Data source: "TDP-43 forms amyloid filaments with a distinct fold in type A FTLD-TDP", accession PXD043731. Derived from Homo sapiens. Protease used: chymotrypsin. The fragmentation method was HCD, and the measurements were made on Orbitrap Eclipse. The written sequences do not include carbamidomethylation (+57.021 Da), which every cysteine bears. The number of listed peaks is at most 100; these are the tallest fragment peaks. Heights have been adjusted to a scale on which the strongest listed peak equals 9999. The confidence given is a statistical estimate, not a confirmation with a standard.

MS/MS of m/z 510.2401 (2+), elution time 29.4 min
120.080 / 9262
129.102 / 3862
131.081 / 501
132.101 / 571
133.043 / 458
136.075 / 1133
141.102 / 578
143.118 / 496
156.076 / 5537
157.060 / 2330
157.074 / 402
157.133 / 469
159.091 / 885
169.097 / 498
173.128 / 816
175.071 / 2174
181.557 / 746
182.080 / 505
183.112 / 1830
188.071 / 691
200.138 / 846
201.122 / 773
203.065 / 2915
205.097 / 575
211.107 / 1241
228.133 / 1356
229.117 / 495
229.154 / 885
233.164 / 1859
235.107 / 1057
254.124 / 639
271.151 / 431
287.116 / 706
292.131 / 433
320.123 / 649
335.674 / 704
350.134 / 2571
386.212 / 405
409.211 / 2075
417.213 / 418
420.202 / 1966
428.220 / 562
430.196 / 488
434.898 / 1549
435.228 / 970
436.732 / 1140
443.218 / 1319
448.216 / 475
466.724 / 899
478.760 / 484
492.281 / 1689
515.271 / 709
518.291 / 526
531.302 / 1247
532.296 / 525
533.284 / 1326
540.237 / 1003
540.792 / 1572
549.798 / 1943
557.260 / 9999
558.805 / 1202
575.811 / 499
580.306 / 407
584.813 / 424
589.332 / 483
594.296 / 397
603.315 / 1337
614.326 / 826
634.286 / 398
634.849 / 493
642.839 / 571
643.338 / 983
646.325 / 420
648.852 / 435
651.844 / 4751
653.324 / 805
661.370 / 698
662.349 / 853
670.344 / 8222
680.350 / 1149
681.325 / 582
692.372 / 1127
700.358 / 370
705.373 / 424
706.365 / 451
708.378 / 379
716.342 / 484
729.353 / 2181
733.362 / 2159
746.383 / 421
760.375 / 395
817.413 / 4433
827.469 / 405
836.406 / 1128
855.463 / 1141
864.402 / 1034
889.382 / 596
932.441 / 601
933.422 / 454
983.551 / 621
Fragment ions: 156.076: y1 +H, 287.116: y2 +M, 443.218: y3 +R, 557.260: y4 +N, 670.344: y5 +I, 335.674: y5(2+), 817.413: y6 +F, 409.211: y6(2+), 932.441: y7 +D, 466.724: y7(2+), 203.065: b2 +SD, 350.134: b3 +F, 733.362: b6 +INR, 864.402: b7 +M, 540.237: y4-NH3, 653.324: y5-NH3, 175.071: a2, 836.406: a7, 200.138: internal IN-CO, 228.133: internal IN, 271.151: internal NR, 531.302: internal FINR, 120.080: imm(F)
Peptide: SDFINRMH [almost certain, 99%]
Formula: C43H66N14O13S
Matched intensity: 47%
Backbone bonds with an ion: 7 of 7
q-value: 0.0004
Protein match: ATP-dependent RNA helicase DDX1 (DDX1, Q92499)
Species: Homo sapiens
Neutral mass: 1018.466 Da
Cleavage: one end was not made by the enzyme
Residues whose order the peaks leave open: none